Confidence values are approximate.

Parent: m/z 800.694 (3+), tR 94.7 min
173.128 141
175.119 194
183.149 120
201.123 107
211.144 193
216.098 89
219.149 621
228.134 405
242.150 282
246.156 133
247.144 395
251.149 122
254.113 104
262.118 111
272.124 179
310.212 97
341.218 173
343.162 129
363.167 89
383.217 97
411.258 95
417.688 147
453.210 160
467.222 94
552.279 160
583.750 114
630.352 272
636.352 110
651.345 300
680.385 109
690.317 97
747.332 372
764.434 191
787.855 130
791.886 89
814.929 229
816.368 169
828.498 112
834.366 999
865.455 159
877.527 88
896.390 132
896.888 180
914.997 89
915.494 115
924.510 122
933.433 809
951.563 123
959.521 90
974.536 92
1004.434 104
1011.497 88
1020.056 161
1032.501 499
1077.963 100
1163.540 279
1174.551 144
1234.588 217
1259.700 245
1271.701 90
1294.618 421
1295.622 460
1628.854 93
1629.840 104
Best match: VFFNTC[+57.0215]GPNEAMVVSGC[+57.0215]FHAR
Assignment confidence: 0.99
Lower-ranked matches: none found
Modifications: carbamidomethylation on C6 and carbamidomethylation on C17 | Formula: C104H154N30O30S3 | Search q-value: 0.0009 | Source protein: Band 7 domain-containing protein (NEMVEDRAFT_v1g160746, A7RMZ4) | Protein positions: 2-22 | Organism: Nematostella vectensis
Assignments:
m/z 175.12: y1
m/z 216.10: int NT
m/z 219.15: a2
m/z 246.16: y2
m/z 247.14: b2
m/z 262.12: int FN
m/z 363.17: int FNT
m/z 383.22: y3
m/z 417.69: y7++
m/z 467.22: y8++
m/z 690.32: y5
m/z 747.33: y6
m/z 787.86: y14++
m/z 816.37: y15++
m/z 834.37: y7
m/z 896.39: y16++
m/z 896.89: y16++ iso1
m/z 933.43: y8
m/z 1032.50: y9
m/z 1077.96: b19++
m/z 1163.54: y10
m/z 1234.59: y11

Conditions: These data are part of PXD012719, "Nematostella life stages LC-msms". Source species: Nematostella vectensis. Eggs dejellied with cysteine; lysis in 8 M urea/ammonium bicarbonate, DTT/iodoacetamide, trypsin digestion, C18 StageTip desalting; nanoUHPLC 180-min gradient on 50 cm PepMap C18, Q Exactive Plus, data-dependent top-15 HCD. Peptides were generated by digestion with trypsin. Fragmentation mode: HCD.